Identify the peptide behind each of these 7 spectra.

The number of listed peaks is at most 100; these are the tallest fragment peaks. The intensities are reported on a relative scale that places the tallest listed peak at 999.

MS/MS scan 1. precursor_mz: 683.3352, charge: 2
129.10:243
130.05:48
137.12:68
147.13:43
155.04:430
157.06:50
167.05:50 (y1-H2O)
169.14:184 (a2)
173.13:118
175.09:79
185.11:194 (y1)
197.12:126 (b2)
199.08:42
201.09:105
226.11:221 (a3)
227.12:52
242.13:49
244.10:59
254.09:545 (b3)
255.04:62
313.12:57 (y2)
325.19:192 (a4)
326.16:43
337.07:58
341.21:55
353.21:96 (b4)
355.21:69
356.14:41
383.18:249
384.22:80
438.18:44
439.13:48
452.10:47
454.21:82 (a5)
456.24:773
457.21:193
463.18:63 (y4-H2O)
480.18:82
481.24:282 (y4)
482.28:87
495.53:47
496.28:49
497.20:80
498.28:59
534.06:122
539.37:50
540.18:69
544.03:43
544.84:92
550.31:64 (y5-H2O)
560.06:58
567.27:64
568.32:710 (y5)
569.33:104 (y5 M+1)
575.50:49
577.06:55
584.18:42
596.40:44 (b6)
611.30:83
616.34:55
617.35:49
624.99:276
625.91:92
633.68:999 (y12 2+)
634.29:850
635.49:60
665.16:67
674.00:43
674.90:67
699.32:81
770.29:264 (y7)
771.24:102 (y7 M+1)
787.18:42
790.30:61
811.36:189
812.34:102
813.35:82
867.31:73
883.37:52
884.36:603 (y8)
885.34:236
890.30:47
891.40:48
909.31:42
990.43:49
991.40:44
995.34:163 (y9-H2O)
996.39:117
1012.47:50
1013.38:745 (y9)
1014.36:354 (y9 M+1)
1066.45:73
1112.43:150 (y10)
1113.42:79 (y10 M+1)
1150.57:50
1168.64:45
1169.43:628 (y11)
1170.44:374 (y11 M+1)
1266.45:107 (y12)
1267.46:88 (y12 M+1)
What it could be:
* VPGVENSDSPAQR[+10.0083] [99%]
Precursor error: -0.1 ppm
Protein match: Protein phosphatase 1 regulatory subunit 12C (PPP1R12C, Q9BZL4)
Protein positions: 596-608
Observed mass: 1364.656 Da

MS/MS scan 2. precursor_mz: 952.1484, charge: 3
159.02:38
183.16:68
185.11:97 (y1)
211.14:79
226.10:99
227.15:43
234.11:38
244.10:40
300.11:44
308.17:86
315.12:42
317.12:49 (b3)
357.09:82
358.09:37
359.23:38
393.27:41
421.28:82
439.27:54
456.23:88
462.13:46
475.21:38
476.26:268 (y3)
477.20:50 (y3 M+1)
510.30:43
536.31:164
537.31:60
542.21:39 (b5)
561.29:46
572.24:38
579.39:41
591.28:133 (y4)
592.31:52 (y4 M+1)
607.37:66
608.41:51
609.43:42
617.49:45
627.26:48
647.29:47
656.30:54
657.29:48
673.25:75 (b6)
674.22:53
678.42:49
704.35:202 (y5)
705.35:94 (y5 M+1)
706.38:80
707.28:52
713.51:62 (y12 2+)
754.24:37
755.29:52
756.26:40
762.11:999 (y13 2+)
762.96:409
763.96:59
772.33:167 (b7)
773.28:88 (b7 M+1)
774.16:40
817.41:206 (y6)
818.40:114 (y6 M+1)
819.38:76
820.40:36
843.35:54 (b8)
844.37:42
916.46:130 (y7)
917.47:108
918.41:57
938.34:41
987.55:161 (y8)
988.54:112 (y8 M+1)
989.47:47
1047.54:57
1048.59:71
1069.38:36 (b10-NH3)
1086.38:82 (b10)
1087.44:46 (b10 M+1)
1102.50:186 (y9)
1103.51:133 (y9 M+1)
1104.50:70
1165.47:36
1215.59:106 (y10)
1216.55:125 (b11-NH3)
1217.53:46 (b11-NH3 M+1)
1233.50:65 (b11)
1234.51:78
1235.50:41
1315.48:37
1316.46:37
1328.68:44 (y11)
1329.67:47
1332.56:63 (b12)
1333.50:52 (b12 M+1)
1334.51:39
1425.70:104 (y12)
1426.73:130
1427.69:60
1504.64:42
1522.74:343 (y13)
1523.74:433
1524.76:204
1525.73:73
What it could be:
* SNDPQMVAENFVPPLLDAVLIDYQR[+10.0083] [99%]
Precursor error: -0.4 ppm
Protein match: Exportin-1 (XPO1, O14980)
Protein positions: 766-790
Observed mass: 2853.423 Da

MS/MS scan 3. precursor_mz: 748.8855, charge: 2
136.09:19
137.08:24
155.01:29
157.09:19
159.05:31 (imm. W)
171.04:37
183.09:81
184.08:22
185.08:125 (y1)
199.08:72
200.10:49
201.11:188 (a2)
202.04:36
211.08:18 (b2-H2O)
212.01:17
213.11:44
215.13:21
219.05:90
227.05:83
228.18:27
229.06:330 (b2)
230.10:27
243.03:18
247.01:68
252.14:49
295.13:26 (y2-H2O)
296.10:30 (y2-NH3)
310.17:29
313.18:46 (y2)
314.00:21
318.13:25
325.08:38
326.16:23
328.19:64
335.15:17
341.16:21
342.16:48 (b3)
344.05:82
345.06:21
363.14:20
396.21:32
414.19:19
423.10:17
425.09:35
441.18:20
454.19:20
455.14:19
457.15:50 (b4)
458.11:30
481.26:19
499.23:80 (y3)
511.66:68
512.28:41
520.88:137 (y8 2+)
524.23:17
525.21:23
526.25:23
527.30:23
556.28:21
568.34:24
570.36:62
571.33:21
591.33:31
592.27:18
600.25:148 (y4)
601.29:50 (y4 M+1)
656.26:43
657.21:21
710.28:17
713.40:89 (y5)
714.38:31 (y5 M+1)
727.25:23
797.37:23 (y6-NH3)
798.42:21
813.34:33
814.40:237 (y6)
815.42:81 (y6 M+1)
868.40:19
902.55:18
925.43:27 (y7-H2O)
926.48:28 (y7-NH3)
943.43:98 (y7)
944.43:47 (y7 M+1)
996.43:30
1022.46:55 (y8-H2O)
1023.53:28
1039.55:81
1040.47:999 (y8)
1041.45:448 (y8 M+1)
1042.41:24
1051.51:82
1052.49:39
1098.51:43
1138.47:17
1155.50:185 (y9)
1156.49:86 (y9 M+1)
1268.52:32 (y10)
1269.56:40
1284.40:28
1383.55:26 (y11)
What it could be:
* LDIDPETITWQR[+10.0083] [99%]
Precursor error: +1.2 ppm
Protein match: C-1-tetrahydrofolate synthase, cytoplasmic (MTHFD1, P11586)
Protein positions: 521-532
Observed mass: 1495.756 Da

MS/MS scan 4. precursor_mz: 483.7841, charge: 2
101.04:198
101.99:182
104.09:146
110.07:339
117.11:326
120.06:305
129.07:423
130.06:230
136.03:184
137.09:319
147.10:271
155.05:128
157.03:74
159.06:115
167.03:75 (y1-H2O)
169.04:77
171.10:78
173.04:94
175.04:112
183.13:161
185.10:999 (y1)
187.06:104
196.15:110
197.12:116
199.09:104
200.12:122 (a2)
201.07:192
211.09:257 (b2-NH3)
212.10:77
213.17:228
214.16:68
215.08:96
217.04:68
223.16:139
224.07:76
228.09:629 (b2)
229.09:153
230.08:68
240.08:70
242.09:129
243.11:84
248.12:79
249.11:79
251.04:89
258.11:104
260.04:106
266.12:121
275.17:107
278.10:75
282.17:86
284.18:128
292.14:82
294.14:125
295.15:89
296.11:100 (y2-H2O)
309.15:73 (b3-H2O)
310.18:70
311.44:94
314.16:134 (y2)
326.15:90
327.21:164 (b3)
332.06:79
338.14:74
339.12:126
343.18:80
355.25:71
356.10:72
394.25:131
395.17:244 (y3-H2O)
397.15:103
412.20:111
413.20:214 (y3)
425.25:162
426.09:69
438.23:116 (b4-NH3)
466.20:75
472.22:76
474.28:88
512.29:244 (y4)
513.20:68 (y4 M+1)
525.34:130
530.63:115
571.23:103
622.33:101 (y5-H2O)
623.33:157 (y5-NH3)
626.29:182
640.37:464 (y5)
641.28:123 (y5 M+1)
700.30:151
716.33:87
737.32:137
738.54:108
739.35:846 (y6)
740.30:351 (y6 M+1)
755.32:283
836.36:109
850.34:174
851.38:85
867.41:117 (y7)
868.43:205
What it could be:
* VQVQVVER[+10.0083] [99%]
Precursor error: +0.3 ppm
Protein match: Flotillin-1 (FLOT1, O75955)
Protein positions: 254-261
Observed mass: 965.554 Da

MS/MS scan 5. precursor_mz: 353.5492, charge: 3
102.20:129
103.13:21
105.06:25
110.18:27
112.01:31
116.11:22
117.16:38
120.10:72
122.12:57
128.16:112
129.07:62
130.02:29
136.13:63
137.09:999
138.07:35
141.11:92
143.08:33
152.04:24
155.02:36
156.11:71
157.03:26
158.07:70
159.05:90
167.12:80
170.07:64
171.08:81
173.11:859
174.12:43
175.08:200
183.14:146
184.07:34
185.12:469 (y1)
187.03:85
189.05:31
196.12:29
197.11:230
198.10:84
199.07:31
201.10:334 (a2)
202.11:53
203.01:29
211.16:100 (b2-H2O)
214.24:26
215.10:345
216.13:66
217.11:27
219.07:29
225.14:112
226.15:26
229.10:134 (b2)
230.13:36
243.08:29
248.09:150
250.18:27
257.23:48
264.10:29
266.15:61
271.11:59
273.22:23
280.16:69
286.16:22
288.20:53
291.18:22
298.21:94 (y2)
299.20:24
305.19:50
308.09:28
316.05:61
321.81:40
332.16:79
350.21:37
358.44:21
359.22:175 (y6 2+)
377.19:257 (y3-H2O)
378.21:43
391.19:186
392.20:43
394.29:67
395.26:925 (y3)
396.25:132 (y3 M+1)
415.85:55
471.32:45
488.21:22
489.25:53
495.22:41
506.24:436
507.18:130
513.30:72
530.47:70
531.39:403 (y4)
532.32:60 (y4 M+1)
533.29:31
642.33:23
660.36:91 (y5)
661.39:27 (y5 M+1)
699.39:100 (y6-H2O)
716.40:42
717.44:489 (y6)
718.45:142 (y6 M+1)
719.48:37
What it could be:
* VELGEK[+8.0142]PLR[+10.0083] [99%]
Precursor error: +0.7 ppm
Protein match: Extended synaptotagmin-1 (ESYT1, Q9BSJ8)
Protein positions: 184-192
Observed mass: 1057.626 Da

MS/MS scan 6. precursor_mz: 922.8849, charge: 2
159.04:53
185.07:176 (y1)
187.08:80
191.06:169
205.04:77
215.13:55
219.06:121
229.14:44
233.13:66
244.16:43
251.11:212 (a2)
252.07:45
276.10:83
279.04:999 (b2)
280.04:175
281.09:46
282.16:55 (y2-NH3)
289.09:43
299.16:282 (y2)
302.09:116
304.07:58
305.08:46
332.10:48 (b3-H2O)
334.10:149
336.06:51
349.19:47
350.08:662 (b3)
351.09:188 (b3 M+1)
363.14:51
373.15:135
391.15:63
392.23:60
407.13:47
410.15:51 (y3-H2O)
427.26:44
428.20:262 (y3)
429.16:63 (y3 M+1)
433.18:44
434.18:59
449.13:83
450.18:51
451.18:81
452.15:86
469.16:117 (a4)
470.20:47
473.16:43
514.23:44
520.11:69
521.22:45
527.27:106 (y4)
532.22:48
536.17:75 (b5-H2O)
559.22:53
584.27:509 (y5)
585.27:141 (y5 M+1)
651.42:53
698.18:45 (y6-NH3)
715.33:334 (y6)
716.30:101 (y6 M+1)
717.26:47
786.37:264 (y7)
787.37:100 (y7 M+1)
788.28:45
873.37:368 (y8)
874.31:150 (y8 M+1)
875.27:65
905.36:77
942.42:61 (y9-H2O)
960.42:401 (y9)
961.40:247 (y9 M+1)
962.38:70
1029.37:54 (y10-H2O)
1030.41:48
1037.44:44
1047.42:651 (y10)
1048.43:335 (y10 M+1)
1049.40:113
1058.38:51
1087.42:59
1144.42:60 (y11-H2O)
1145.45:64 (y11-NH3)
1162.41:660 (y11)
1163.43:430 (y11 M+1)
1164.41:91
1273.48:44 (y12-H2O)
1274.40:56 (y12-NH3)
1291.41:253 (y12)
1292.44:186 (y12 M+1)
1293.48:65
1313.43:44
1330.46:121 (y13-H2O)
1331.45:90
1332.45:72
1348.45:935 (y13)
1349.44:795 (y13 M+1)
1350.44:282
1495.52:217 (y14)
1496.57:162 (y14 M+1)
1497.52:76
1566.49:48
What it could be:
* YDAFGEDSSSAMGVENR[+10.0083] [99%]
Precursor error: -0.3 ppm
Protein match: Nucleolar protein 58 (NOP58, Q9Y2X3)
Protein positions: 372-388
Observed mass: 1843.755 Da

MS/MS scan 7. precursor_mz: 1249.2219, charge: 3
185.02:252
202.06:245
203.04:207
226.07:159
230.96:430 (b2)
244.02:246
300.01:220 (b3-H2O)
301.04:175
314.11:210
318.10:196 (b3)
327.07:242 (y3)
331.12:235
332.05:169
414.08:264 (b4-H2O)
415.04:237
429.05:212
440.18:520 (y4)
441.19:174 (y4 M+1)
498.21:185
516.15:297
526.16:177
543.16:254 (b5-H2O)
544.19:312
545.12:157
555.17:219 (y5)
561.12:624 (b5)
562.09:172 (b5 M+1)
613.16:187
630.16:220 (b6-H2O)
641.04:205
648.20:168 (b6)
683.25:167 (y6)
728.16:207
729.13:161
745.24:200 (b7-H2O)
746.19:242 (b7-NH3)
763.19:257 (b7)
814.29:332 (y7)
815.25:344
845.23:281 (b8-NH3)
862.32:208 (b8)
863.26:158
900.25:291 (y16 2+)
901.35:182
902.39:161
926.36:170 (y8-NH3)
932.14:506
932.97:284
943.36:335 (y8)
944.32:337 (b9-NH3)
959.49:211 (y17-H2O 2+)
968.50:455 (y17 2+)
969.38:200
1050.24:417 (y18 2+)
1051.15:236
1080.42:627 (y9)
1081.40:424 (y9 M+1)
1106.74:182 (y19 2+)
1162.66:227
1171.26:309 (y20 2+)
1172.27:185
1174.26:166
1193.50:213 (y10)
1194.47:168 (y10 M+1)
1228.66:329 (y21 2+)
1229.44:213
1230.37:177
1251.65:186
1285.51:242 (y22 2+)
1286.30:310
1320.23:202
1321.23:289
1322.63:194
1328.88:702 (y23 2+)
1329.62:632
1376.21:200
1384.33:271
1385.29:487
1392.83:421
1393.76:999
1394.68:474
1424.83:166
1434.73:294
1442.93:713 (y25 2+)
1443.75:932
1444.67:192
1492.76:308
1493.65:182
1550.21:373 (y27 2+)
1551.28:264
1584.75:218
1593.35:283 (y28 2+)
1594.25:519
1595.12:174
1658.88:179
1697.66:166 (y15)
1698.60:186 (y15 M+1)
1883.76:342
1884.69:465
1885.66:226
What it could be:
* DDSNESDVVESLDEIYHTGTFAQIHEMQDLGDK[+8.0142] [99%]
Precursor error: -0.7 ppm
Protein match: Lon protease homolog, mitochondrial (LONP1, P36776)
Protein positions: 171-203
Observed mass: 3744.644 Da

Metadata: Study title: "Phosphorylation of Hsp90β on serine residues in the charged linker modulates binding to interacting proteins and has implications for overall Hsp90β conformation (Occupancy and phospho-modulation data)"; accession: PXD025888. This sample is of Homo sapiens origin. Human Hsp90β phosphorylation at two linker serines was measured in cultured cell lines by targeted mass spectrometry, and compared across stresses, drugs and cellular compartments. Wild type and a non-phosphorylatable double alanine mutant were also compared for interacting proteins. Acquired on Orbitrap Fusion. Fragment tolerance: 0.5 m/z.